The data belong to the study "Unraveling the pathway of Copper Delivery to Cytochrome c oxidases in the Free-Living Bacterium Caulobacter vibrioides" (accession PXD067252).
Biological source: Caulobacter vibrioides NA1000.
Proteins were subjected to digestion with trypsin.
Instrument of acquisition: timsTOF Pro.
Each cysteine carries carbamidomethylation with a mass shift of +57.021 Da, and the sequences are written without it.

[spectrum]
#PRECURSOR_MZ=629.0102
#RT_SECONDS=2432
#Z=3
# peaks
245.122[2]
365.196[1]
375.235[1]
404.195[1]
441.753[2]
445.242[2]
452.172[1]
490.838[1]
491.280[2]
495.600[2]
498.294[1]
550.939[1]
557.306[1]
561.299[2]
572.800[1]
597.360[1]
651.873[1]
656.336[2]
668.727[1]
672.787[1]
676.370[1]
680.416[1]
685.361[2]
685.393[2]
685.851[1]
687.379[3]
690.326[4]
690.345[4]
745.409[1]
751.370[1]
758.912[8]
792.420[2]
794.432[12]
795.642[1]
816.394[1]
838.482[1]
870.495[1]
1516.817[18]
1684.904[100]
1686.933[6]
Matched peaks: 245.122 y2-17 | 375.235 y3 | 561.299 y5 | 676.370 y12-18^2+ | 690.345 y6 | 758.912 y13^2+ | 794.432 y14^2+ | 1516.817 y13 | 1684.904 y15
Call: SLPAFARPEILEADLSR, probability 90%
Modified residues: none
Formula: C84H137N23O26
Mass error: -0.9 ppm
Protein match: ATP-dependent helicase hrpB (CCNA_01243, A0A0H3C8Z1)
Order taken from the database: S1-L2, F5-L11, A13-D14, L15-R17